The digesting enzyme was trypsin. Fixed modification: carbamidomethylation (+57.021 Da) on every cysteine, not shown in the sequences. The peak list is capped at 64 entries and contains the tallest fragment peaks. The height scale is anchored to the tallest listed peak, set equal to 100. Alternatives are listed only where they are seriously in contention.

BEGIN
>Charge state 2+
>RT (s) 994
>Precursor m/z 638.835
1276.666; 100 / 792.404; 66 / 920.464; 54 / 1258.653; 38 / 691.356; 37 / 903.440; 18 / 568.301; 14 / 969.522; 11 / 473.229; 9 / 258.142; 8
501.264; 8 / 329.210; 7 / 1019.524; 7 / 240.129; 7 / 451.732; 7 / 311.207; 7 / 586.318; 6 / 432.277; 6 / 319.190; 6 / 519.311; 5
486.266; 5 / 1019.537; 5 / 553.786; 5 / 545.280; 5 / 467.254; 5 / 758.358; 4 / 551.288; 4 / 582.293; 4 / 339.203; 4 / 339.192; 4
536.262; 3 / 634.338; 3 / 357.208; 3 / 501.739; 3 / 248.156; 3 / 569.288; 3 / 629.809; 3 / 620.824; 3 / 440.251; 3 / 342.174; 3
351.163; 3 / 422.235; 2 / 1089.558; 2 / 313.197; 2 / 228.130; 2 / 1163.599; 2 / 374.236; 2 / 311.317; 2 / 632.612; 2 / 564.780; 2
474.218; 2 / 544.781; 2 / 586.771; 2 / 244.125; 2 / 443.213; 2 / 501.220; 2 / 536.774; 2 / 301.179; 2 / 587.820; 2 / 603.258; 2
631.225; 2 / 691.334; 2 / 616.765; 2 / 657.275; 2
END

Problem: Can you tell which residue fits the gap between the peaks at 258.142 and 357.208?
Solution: Subtraction gives 99.066, which matches the residue mass of valine (V) (99.068).

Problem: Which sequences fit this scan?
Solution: LGSVQTGDSLATK
Confidence in the match: 0.99

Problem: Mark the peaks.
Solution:
- 1276.666: p
- 792.404: y(8)
- 920.464: y(9)
- 691.356: y(7)
- 903.440: y(9)-NH3
- 568.301: b(6)-H2O
- 258.142: b(3)
- 501.264: y(10)-H2O²⁺
- 240.129: b(3)-H2O
- 451.732: y(9)-H2O²⁺
- 586.318: b(6)
- 432.277: y(4)
- 319.190: y(3)
- 519.311: y(5)
- 1019.537: y(10)
- 553.786: y(11)²⁺
- 545.280: y(11)-NH3²⁺
- 467.254: b(5)-H2O
- 758.358: b(8)
- 582.293: y(12)²⁺
- 339.203: b(4)-H2O
- 634.338: y(6)
- 357.208: b(4)
- 248.156: y(2)
- 569.288: b(6)-NH3
- 1089.558: y(11)-NH3
- 1163.599: y(12)
- 544.781: y(11)-H2O²⁺

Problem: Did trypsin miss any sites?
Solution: Count: 0.

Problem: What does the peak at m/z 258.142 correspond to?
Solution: The signal at m/z 258.142 corresponds to b(3), namely the first 3 residues (LGS), charge 1+.

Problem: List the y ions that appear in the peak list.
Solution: y2, y3, y4, y5, y6, y7, y8, y9, y10, y11 and y12.

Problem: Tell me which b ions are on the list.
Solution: b3, b4, b6 and b8.